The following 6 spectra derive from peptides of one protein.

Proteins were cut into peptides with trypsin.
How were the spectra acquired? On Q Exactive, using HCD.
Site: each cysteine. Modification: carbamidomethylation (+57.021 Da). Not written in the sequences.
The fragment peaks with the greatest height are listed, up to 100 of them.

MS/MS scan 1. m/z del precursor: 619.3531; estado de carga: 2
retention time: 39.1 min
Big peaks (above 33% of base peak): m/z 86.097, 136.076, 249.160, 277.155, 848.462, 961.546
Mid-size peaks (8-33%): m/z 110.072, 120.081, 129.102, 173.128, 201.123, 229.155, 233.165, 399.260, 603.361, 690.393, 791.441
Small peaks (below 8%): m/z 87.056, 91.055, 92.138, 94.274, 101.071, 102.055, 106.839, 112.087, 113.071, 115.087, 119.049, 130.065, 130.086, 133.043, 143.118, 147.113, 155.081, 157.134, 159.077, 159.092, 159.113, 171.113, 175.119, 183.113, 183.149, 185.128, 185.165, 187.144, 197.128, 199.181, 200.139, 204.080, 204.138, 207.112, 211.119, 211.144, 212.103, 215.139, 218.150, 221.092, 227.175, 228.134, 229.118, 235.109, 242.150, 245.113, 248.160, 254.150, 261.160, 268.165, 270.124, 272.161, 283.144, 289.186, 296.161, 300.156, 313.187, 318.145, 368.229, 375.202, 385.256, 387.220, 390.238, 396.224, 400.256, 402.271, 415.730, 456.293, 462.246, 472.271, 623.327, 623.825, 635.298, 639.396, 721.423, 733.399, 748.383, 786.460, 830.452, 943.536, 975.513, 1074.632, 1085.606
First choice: YLLGTSFARPL
Confidence in the match: 99%
Alternative assignments: -
Peak labels:
  86.097 immonium L/I
  112.087 immonium R-NH3
  120.081 immonium F
  136.076 immonium Y
  143.118 internal-LG-CO
  159.077 internal-GT
  171.113 internal-LG
  199.181 internal-LL-CO
  207.112 internal-SF-CO
  211.144 y2-H2O
  227.175 internal-LL
  229.155 y2
  235.109 internal-SF
  249.160 a2
  254.150 internal-LGT-H2O
  272.161 internal-LGT
  277.155 b2
  368.229 y3-NH3
  385.256 y3
  387.220 y7-H2O²⁺
  390.238 b3
  396.224 y7²⁺
  415.730 y8-H2O²⁺
  456.293 y4
  462.246 internal-SFAR
  472.271 y9-H2O²⁺
  603.361 y5
  690.393 y6
  791.441 y7
  830.452 y8-H2O
  848.462 y8
  943.536 y9-H2O
  961.546 y9
  1074.632 y10

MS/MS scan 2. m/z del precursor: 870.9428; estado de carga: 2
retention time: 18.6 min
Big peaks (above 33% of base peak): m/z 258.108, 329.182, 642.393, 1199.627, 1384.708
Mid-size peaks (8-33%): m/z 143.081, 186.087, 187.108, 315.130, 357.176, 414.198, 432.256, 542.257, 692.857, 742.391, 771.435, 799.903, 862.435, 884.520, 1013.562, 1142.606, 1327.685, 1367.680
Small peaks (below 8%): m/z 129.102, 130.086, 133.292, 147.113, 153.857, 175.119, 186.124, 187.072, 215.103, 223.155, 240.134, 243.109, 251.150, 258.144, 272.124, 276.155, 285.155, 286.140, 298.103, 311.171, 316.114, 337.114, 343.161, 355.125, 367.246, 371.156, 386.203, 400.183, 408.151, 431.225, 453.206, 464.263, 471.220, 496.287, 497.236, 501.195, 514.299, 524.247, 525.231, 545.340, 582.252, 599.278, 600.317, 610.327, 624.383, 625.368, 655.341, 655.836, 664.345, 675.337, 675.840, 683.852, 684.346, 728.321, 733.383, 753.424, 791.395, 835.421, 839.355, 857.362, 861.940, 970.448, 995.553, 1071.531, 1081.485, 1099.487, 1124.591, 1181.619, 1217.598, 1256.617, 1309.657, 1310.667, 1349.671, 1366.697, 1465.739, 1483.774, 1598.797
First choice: AADVGQGEELEPLREK
Confidence in the match: 99%
Alternative assignments: -
Peak labels:
  129.102 y1-H2O
  130.086 y1-NH3
  143.081 b2
  147.113 y1
  186.087 internal-GQ
  187.072 internal-AD
  187.108 internal-DV-CO
  215.103 internal-DV
  243.109 internal-GQG
  258.108 b3
  258.144 y2-H2O
  272.124 internal-DVG
  276.155 y2
  285.155 internal-VGQ
  286.140 internal-ADV
  298.103 internal-GEE-H2O
  315.130 internal-QGE
  316.114 internal-GEE
  329.182 a4
  343.161 internal-ADVG
  357.176 b4
  367.246 internal-PLR
  386.203 a5
  400.183 internal-DVGQ
  414.198 b5
  432.256 y3
  496.287 internal-EPLR
  524.247 b6-H2O
  525.231 b6-NH3
  542.257 b6
  545.340 y4
  582.252 b7-NH3
  599.278 b7
  600.317 y10²⁺
  624.383 y5-H2O
  625.368 y5-NH3
  642.393 y5
  655.341 y11-H2O²⁺
  655.836 y11-NH3²⁺
  664.345 y11²⁺
  683.852 y12-H2O²⁺
  684.346 y12-NH3²⁺
  692.857 y12²⁺
  728.321 b8
  733.383 y13-H2O²⁺
  742.391 y13²⁺
  753.424 y6-H2O
  771.435 y6
  791.395 y14-NH3²⁺
  799.903 y14²⁺
  835.421 y15²⁺
  839.355 b9-H2O
  857.362 b9
  861.940 p-H2O²⁺
  862.435 p-NH3²⁺
  884.520 y7
  970.448 b10
  995.553 y8-H2O
  1013.562 y8
  1081.485 b11-H2O
  1099.487 b11
  1124.591 y9-H2O
  1142.606 y9
  1181.619 y10-H2O
  1199.627 y10
  1310.667 y11-NH3
  1327.685 y11
  1366.697 y12-H2O
  1367.680 y12-NH3
  1384.708 y12
  1465.739 b14
  1483.774 y13
  1598.797 y14

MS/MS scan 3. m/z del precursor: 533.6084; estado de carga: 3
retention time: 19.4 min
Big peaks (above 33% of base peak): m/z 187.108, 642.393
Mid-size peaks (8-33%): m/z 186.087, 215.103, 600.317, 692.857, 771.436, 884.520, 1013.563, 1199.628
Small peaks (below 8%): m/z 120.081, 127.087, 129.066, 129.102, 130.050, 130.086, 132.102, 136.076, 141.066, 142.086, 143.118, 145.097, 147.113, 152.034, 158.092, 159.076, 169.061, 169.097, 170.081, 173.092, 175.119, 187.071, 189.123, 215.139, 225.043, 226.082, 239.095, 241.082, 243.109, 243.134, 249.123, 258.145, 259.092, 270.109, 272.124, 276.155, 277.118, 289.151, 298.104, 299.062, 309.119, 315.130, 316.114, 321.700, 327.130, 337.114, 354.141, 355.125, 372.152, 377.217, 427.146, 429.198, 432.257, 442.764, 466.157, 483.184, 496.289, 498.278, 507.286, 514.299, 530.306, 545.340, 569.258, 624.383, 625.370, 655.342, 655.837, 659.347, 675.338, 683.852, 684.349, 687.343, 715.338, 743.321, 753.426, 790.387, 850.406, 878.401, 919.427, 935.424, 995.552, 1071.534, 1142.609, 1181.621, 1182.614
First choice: DVGQGEELEPLREK
Confidence in the match: 99%
Alternative assignments: -
Peak labels:
  129.102 y1-H2O
  130.086 y1-NH3
  147.113 y1
  158.092 internal-GQ-CO
  159.076 internal-GE-CO
  169.061 internal-GE-H2O
  186.087 internal-GQ
  187.071 internal-GE
  187.108 a2
  215.103 b2
  215.139 internal-EL-CO
  241.082 internal-EE-H2O
  243.109 internal-GQG
  243.134 internal-EL
  258.145 y2-H2O
  259.092 internal-EE
  272.124 b3
  276.155 y2
  298.104 internal-GEE-H2O
  315.130 internal-QGE
  316.114 internal-GEE
  321.700 y5²⁺
  372.152 internal-GQGE
  377.217 y6-H2O²⁺
  429.198 internal-GEEL
  432.257 y3
  442.764 y7²⁺
  496.289 internal-EPLR
  498.278 y8-H2O²⁺
  507.286 y8²⁺
  545.340 y4
  600.317 y10²⁺
  624.383 y5-H2O
  625.370 y5-NH3
  642.393 y5
  655.342 y11-H2O²⁺
  655.837 y11-NH3²⁺
  683.852 y12-H2O²⁺
  684.349 y12-NH3²⁺
  692.857 y12²⁺
  753.426 y6-H2O
  771.436 y6
  884.520 y7
  995.552 y8-H2O
  1013.563 y8
  1142.609 y9
  1181.621 y10-H2O
  1182.614 y10-H2O M+1
  1199.628 y10

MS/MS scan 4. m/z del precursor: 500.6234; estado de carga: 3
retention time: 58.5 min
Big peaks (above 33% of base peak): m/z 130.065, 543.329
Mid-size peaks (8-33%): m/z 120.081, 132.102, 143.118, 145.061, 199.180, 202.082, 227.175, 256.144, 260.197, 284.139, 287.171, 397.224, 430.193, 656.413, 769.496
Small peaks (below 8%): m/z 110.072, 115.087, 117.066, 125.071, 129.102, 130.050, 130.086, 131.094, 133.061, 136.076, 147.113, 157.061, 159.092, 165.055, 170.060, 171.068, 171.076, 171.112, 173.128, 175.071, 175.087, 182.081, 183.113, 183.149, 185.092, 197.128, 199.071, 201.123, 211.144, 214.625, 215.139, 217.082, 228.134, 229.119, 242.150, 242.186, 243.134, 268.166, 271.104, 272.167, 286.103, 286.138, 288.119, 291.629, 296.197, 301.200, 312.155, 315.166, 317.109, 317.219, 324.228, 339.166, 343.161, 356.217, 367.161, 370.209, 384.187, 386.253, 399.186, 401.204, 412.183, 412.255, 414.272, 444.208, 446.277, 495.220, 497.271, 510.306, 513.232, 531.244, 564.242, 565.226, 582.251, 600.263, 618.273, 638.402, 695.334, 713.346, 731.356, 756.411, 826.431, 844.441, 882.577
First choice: SGGLDTSIIIPWLK
Confidence in the match: 99%
Alternative assignments: -
Peak labels:
  117.066 a2
  129.102 y1-H2O
  130.086 y1-NH3
  145.061 b2
  147.113 y1
  159.092 immonium W
  202.082 b3
  228.134 internal-GGL
  242.186 y2-H2O
  260.197 y2
  272.167 y4²⁺
  286.138 internal-GLD
  287.171 a4
  315.166 b4
  324.228 internal-IIP
  343.161 internal-GGLD
  397.224 internal-IPW
  412.183 b5-H2O
  430.193 b5
  446.277 y3
  510.306 internal-IIPW
  513.232 b6-H2O
  531.244 b6
  543.329 y4
  600.263 b7-H2O
  618.273 b7
  656.413 y5
  713.346 b8-H2O
  731.356 b8
  769.496 y6
  826.431 b9-H2O
  844.441 b9
  882.577 y7

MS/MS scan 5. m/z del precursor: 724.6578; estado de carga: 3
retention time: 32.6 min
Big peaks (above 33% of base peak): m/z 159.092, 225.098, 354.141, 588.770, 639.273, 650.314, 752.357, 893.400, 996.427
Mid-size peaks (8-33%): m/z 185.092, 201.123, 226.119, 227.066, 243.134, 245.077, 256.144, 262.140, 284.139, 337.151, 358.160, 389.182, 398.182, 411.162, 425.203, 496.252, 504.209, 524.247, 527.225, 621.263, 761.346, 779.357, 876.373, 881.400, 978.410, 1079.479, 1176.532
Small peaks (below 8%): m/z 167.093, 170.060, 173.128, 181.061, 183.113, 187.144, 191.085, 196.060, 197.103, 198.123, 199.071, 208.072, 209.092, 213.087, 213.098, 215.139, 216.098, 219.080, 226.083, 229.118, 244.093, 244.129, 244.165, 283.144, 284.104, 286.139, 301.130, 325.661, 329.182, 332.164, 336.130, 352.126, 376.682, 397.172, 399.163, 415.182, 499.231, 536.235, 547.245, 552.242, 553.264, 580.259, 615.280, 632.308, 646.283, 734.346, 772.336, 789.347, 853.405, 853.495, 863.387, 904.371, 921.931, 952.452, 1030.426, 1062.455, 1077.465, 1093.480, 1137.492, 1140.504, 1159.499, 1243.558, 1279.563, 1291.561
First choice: SHEGLDLEDPWNEPQYDK
Confidence in the match: 99%
Alternative assignments: -
Peak labels:
  159.092 immonium W
  185.092 internal-DP-CO
  197.103 a2
  198.123 internal-PQ-CO
  201.123 internal-LD-CO
  213.087 internal-DP
  215.139 internal-LE-CO
  216.098 internal-NE-CO
  225.098 b2
  226.083 internal-NE-H2O
  226.119 internal-PQ
  227.066 internal-ED-H2O
  229.118 internal-LD
  243.134 internal-LE
  244.093 internal-NE
  244.129 y2-H2O
  245.077 internal-ED
  256.144 internal-PW-CO
  262.140 y2
  284.139 internal-PW
  286.139 internal-GLD
  301.130 internal-WN
  325.661 y5²⁺
  336.130 b3-H2O
  354.141 b3
  358.160 internal-DLE
  376.682 b7²⁺
  389.182 internal-PQY
  398.182 internal-PWN
  399.163 internal-DPW
  411.162 b4
  415.182 internal-EGLD
  425.203 y3
  496.252 a5
  504.209 internal-PQYD
  524.247 b5
  527.225 internal-PWNE
  536.235 y4-NH3
  547.245 b10²⁺
  553.264 y4
  580.259 y9-NH3²⁺
  588.770 y9²⁺
  621.263 b6-H2O
  632.308 y5-H2O
  639.273 b6
  646.283 y10²⁺
  650.314 y5
  734.346 b7-H2O
  752.357 b7
  761.346 y6-H2O
  779.357 y6
  853.405 a8
  863.387 b8-H2O
  876.373 y7-NH3
  881.400 b8
  893.400 y7
  978.410 b9-H2O
  996.427 b9
  1062.455 y8-NH3
  1079.479 y8
  1093.480 b10
  1159.499 y9-NH3
  1176.532 y9
  1279.563 b11
  1291.561 y10

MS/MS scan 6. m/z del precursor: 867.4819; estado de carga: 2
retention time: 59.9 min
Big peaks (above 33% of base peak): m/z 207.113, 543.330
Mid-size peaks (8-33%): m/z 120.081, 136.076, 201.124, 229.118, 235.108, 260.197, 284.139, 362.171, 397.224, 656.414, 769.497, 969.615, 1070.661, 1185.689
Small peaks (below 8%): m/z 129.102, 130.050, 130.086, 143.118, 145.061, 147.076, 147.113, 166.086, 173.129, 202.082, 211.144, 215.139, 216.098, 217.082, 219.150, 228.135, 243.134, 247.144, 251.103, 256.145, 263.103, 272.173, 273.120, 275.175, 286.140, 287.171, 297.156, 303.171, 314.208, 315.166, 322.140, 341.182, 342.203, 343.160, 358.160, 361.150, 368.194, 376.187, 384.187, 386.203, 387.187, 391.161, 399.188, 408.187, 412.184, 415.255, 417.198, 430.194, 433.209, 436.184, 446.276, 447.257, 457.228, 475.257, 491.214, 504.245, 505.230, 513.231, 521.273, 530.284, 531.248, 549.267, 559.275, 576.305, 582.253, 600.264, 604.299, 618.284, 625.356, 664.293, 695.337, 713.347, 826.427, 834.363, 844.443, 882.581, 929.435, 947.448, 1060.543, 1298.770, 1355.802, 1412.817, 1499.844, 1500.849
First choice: AYSGGLDTSIIIPWLK
Confidence in the match: 99%
Alternative assignments: -
Peak labels:
  129.102 y1-H2O
  130.086 y1-NH3
  136.076 immonium Y
  145.061 internal-SG
  147.113 y1
  173.129 internal-SI-CO
  201.124 internal-SI
  202.082 internal-SGG
  207.113 a2
  211.144 internal-IP
  217.082 internal-DT
  228.135 internal-GGL
  229.118 internal-LD
  235.108 b2
  251.103 internal-YS
  256.145 internal-PW-CO
  260.197 y2
  284.139 internal-PW
  286.140 internal-GLD
  314.208 internal-SII
  315.166 internal-SGGL
  322.140 b3
  343.160 internal-GGLD
  361.150 b4-H2O
  387.187 internal-GLDT
  397.224 internal-IPW
  408.187 a5
  415.255 internal-TSII
  417.198 internal-LDTS
  436.184 b5
  446.276 y3
  521.273 a6
  543.330 y4
  549.267 b6
  656.414 y5
  664.293 b7
  769.497 y6
  834.363 b9-H2O
  882.581 y7
  947.448 b10-H2O
  969.615 y8
  1070.661 y9
  1185.689 y10
  1298.770 y11
  1355.802 y12
  1412.817 y13
  1499.844 y14
  1500.849 y14 M+1

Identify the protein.
Argininosuccinate synthase (argG, A3DBU1, Acetivibrio thermocellus).

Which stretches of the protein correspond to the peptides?
AYSGGLDTSIIIPWLK (10-25), SGGLDTSIIIPWLK (12-25), AADVGQGEELEPLREK (36-51), DVGQGEELEPLREK (38-51), YLLGTSFARPL (88-98), SHEGLDLEDPWNEPQYDK (186-203).

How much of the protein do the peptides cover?
Coverage: 61 of 405 residues, 15%.